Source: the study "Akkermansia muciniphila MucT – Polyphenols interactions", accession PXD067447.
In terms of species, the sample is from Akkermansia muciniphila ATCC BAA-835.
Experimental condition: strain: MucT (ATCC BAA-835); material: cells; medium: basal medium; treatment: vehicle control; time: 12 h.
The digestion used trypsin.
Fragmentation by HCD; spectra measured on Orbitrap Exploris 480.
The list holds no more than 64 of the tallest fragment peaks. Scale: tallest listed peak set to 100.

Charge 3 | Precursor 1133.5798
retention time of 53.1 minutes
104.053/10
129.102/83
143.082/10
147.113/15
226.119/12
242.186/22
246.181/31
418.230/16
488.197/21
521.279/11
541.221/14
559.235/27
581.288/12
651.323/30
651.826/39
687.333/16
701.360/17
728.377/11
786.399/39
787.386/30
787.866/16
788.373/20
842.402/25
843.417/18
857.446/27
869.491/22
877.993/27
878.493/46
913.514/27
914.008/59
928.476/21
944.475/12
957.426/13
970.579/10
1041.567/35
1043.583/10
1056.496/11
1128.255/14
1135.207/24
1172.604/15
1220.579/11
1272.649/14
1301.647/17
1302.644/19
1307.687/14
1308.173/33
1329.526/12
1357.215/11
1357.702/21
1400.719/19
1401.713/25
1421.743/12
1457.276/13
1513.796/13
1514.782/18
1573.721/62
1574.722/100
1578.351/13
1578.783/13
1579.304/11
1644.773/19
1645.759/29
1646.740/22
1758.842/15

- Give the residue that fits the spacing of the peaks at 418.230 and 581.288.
  Delta = 163.058; match: tyrosine (Y) (residue mass 163.063).

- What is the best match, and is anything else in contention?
  AATDEAKVAALMEVLKLAPQEYVDNFYGDVK [confident, 99%]

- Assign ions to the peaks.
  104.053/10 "immonium M"
129.102/83 "y1-H2O"
143.082/10 "b2"
147.113/15 "y1"
226.119/12 "b3-H2O"
242.186/22 "internal LK"
246.181/31 "y2"
418.230/16 "y4"
488.197/21 "b5"
521.279/11 "b11 2+"
541.221/14 "b6-H2O"
559.235/27 "b6"
581.288/12 "y5"
651.323/30 "b13 2+"
651.826/39 "b13 2+ 13C"
687.333/16 "b7"
701.360/17 "none"
728.377/11 "none"
786.399/39 "b8"
787.386/30 "none"
787.866/16 "none"
788.373/20 "none"
842.402/25 "y7"
843.417/18 "none"
857.446/27 "b9"
869.491/22 "b17-NH3 2+"
877.993/27 "b17 2+"
878.493/46 "b17 2+ 13C"
913.514/27 "b18 2+"
914.008/59 "b18 2+ 13C"
928.476/21 "b10"
944.475/12 "none"
957.426/13 "y8"
970.579/10 "none"
1041.567/35 "b11"
1043.583/10 "none"
1056.496/11 "y9"
1128.255/14 "none"
1135.207/24 "none"
1172.604/15 "b12"
1220.579/11 "none"
1272.649/14 "none"
1301.647/17 "b13"
1302.644/19 "b13 13C"
1307.687/14 "none"
1308.173/33 "none"
1329.526/12 "none"
1357.215/11 "none"
1357.702/21 "none"
1400.719/19 "b14"
1401.713/25 "b14 13C"
1421.743/12 "none"
1457.276/13 "none"
1513.796/13 "b15"
1514.782/18 "none"
1573.721/62 "y13"
1574.722/100 "y13 13C"
1578.351/13 "none"
1578.783/13 "none"
1579.304/11 "none"
1644.773/19 "y14"
1645.759/29 "none"
1646.740/22 "none"
1758.842/15 "none"

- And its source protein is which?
  Thioredoxin domain (Amuc_0147, B2ULU7), residues 157 to 187.

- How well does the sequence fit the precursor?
  That is an error of +1.8 ppm, since the calculated m/z is 1133.5778.

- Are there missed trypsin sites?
  2, namely after K7 and K16.

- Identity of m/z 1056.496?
  m/z 1056.496 is assigned as y9, that is, the last 9 residues (VDNFYGDVK), charge 1+.